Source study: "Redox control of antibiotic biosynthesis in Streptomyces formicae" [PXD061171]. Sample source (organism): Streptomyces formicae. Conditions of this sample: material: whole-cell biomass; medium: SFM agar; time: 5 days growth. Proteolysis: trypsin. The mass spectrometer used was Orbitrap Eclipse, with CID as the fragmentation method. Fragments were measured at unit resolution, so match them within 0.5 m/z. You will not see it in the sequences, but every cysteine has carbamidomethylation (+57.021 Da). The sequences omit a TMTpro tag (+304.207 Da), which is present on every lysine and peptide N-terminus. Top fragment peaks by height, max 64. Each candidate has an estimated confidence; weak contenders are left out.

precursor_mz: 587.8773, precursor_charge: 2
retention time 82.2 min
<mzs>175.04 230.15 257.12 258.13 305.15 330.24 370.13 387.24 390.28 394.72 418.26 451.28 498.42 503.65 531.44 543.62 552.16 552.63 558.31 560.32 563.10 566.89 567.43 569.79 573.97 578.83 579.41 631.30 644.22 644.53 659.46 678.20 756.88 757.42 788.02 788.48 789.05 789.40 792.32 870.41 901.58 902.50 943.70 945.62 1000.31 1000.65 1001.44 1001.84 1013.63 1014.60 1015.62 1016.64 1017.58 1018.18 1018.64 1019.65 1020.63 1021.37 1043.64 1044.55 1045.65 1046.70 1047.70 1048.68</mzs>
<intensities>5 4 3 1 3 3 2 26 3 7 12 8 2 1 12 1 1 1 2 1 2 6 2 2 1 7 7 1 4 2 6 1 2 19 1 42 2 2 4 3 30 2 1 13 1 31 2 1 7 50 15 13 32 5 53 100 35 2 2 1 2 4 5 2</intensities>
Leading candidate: LIQELVR, 98%
Calculated monoisotopic mass: 1173.7406 Da; Precursor mass error: -0.5 ppm; Neutral mass: 1173.740 Da; Residues the ladder does not order: none
Fragment annotation:
  175.04 y1
  257.12 y2-17
  387.24 y3
  390.28 a1
  418.26 b1
  531.44 b2
  578.83 prec-18^2
  644.22 y5
  659.46 b3
  757.42 y6
  788.48 b4
  901.58 b5
  902.50 b5 M+1
  1000.65 b6